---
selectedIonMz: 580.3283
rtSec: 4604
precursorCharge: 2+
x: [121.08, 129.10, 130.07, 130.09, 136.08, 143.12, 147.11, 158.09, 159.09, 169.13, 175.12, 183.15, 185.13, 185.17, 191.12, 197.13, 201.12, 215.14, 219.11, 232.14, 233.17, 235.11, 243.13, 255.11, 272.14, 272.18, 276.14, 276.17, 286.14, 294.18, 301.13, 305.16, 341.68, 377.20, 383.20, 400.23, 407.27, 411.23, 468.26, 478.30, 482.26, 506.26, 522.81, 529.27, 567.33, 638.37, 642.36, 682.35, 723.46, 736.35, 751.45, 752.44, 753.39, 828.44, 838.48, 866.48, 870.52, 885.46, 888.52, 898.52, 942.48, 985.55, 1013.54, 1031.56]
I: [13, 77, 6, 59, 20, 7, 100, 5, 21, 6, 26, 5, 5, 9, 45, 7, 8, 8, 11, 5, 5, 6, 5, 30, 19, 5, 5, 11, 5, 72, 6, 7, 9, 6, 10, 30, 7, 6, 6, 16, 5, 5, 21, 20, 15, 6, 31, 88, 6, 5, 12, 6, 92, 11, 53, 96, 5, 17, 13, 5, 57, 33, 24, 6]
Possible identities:
1. DRPVVDALFK | 99%
Mods: none; Theoretical neutral mass: 1158.6397 Da; Mass error: +2.0 ppm; Explained intensity: 66%; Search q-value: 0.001; From protein: Arylphorin (733005, Q1HPP4); Location: 657-666; Protein's organism: Bombyx mori; Precursor neutral mass: 1158.642 Da; Peptide ends: one end was not made by the enzyme
Assigned peaks: y1 = 147.11, b8 = 866.48, b7 = 753.39, b6 = 682.35, y1-H2O = 129.10, y2 = 294.18, y1-NH3 = 130.09, a8 = 838.48, a9 = 985.55, b2-NH3 = 255.11, b9 = 1013.54, y9^2 = 522.81, b2 = 272.14, y4 = 478.30, b5 = 567.33, y8 = 888.52, y2-H2O = 276.17, b6^2 = 341.68, int(PV) = 197.13, y3 = 407.27, b4 = 468.26, b7^2 = 377.20, int(PVVD) = 411.23, int(PV-CO) = 169.13, int(AL) = 185.13, int(PVVDA) = 482.26, int(VDA) = 286.14

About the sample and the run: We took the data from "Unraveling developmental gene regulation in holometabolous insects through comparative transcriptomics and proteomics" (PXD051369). Organism(s): Bombyx mori. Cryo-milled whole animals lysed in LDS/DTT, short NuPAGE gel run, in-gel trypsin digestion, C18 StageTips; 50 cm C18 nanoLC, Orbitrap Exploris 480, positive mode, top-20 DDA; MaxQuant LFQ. Recorded for this sample: material: whole animal; time: pupa, day 3 post-pupation; stage: pupa. Proteins were proteolysed with trypsin. Spectra from Orbitrap Exploris 480, fragmentation method HCD.